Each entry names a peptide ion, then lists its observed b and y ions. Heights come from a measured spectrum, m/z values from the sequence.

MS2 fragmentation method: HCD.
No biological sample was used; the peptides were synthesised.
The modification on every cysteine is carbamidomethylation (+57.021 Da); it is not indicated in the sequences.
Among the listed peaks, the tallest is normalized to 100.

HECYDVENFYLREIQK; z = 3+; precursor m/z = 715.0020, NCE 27
(938.949, 100) y14++
(1003.470, 77) y15++
(998.947, 71) b15++
(934.917, 60) b14++
(267.109, 50) b2
(705.230, 42) b5
(878.375, 37) b13++
(719.888, 30) y11++
(804.298, 25) b6
(949.547, 24) y7
(933.341, 24) b7
(147.113, 23) y1
(1047.384, 22) b8
(605.833, 17) y9++
(786.483, 15) y6
(858.933, 15) y13++
(1096.615, 12) y8
(275.171, 11) y2
(1210.658, 11) y9
(670.354, 6) y10++
(777.402, 6) y12++
(673.399, 6) y5
(1339.700, 5) y10
(1194.452, 5) b9
(388.255, 5) y3
(467.174, 4) b7++
(402.653, 4) b6++
(353.118, 3) b5++
(597.730, 3) b9++
(427.139, 3) b3

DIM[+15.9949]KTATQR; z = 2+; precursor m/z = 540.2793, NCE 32
(426.224, 100) y7++
(576.310, 94) y5
(704.405, 65) y6
(482.766, 41) y8++
(175.119, 40) y1
(475.262, 35) y4
(851.440, 27) y7
(229.118, 26) b2
(376.154, 23) b3
(404.225, 10) y3
(605.296, 9) b5
(303.178, 8) y2

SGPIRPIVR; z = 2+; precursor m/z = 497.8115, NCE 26
(175.119, 100) y1
(820.504, 54) b8
(484.324, 35) y4
(511.299, 15) b5
(721.436, 12) b7
(242.114, 6) b3
(410.756, 5) b8++
(425.785, 5) y7++
(145.061, 5) b2
(355.198, 4) b4
(454.295, 2) y8++
(274.187, 2) y2

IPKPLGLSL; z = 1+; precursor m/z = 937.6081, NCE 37
(599.376, 100) y6
(211.144, 90) b2
(219.134, 51) y2
(339.239, 47) b3
(436.292, 29) b4
(606.397, 28) b6
(824.524, 25) y8
(719.481, 24) b7
(727.471, 24) y7
(549.376, 16) b5
(502.324, 10) y5
(389.239, 9) y4
(806.513, 7) b8

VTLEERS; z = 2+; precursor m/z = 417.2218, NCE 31
(633.320, 100) y5
(734.368, 64) y6
(520.236, 50) y4
(391.194, 32) y3
(201.123, 21) b2
(262.151, 7) y2
(317.164, 3) y5++
(367.688, 1) y6++
(106.050, 1) y1

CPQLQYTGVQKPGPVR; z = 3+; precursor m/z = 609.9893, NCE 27
(525.314, 100) y5
(601.338, 77) y11++
(665.367, 65) y12++
(721.909, 61) y13++
(785.939, 31) y14++
(386.149, 25) b3
(519.806, 20) y10++
(781.468, 17) y7
(653.409, 15) y6
(834.465, 14) y15++
(499.233, 14) b4
(627.292, 12) b5
(469.283, 11) y9++
(1047.493, 11) b9
(948.424, 11) b8
(1175.551, 10) b10
(391.238, 9) y7++
(175.119, 8) y1
(790.355, 7) b6
(428.262, 6) y4
(258.091, 6) b2
(263.161, 5) y5++
(891.403, 4) b7
(327.208, 4) y6++